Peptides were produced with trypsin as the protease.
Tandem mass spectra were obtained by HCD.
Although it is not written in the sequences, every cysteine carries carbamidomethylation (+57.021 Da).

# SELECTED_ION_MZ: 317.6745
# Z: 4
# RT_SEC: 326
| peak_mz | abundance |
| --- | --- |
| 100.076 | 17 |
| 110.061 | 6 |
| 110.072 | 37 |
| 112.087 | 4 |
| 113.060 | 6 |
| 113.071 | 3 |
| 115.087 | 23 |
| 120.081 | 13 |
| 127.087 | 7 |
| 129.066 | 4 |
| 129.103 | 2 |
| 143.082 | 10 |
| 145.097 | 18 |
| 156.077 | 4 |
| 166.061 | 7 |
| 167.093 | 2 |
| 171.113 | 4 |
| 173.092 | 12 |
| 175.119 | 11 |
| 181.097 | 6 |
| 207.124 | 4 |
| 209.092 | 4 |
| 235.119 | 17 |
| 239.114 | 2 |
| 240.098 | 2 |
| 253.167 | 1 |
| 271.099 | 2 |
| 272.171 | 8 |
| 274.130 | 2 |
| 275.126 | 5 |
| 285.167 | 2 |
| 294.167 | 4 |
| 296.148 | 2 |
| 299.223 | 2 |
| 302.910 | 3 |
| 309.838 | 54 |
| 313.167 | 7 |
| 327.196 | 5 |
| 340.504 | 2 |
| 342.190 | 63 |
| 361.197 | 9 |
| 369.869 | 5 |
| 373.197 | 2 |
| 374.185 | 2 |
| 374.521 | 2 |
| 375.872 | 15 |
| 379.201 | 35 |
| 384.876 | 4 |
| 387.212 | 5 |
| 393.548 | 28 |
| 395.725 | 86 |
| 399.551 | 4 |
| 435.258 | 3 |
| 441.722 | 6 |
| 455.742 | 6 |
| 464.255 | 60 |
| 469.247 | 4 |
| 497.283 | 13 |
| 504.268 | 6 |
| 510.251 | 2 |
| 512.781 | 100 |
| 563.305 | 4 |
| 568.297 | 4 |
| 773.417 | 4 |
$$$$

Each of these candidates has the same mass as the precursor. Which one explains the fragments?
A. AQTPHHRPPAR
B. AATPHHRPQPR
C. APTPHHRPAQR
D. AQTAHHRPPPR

Final answer: B, AATPHHRPQPR. Matched fragment ions of the b and y series: 2 for A, 13 for B, 2 for C and 3 for D.

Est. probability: 0.99
What each peak is:
  175.119 y1
  272.171 y2
  497.283 y4
  327.196 y5++
  395.725 y6++
  464.255 y7++
  309.838 y7+++
  512.781 y8++
  342.190 y8+++
  563.305 y9++
  375.872 y9+++
  399.551 y10+++
  143.082 b2
  773.417 y6-NH3
  387.212 y6-NH3++
  455.742 y7-NH3++
  504.268 y8-NH3++
  115.087 a2
  145.097 internal AT-CO
  173.092 internal AT
  207.124 internal PH-CO
  235.119 internal PH
  275.126 internal HH
  294.167 internal HR
  110.072 H immonium
  112.087 R-NH3 immonium